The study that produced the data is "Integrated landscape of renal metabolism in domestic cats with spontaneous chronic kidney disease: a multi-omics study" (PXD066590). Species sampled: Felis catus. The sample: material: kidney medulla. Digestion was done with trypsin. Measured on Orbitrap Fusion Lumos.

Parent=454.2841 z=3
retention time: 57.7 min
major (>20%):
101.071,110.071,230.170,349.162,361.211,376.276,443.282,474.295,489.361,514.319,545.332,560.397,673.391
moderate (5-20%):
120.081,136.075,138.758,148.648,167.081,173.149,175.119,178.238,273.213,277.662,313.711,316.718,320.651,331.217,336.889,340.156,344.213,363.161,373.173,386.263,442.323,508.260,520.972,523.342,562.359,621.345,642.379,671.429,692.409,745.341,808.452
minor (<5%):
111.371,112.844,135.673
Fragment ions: {"immonium Q": 101.071, "intact tag": 230.170, "b1": 361.211, "y1": 376.276, "b2": 474.295, "y2": 489.361, "b3": 545.332, "y3": 560.397, "y4-NH3": 671.429, "b4": 673.391}
ID: (tmt)-MLAQQAIK(tmt) (confidence 99%)
Mods: a TMT 6/10/11-plex tag on the N-terminus and a TMT 6/10/11-plex tag on K8
Precursor mass error: -0.7 ppm
Cleavages seen: 7 of 7
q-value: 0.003
Taxon: Felis catus
Measured neutral mass: 1359.830 Da